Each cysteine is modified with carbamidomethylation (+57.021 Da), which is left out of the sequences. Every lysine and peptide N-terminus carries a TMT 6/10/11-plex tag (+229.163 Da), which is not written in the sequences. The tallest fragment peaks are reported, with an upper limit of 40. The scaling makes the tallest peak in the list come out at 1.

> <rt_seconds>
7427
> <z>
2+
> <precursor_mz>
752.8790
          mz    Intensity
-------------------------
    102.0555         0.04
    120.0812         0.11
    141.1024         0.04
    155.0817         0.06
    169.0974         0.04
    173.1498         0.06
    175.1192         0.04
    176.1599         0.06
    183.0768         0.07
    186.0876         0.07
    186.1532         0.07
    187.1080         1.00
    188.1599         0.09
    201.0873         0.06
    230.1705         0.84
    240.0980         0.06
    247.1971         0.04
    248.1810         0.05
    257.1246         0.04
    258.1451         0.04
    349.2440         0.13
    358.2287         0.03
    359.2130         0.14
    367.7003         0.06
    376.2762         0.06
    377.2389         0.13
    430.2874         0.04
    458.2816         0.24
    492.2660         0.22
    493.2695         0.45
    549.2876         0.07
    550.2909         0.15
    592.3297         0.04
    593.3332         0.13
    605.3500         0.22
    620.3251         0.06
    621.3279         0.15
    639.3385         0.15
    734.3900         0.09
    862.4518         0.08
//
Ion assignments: 187.1080: y2, 258.1451: y3, 359.2130: b1, 458.2816: b2, 605.3500: b3, 734.3900: b4, 862.4518: b5, 169.0974: y2-H2O, 430.2874: a2, 257.1246: internal-ANA, 102.0555: imm. E, 120.0812: imm. F, 230.1705: intact tag
Suggested sequence: EVFEQAEANAPA
Assignment confidence: confident
Formula: C63[13C]4H102N15[15N]O23; Calculated mass: 1503.7408 Da; Share of listed intensity explained: 53%; Bond coverage: 7 of 11; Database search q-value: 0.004; Measured neutral mass: 1503.743 Da; Stretches of unproven order: A6-N9, P11-A12

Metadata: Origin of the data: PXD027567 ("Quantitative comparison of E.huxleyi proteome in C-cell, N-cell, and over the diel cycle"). The origin of the sample is Emiliania huxleyi. Cleaved with trypsin. The spectra come from Q Exactive HF, and fragmentation was by HCD.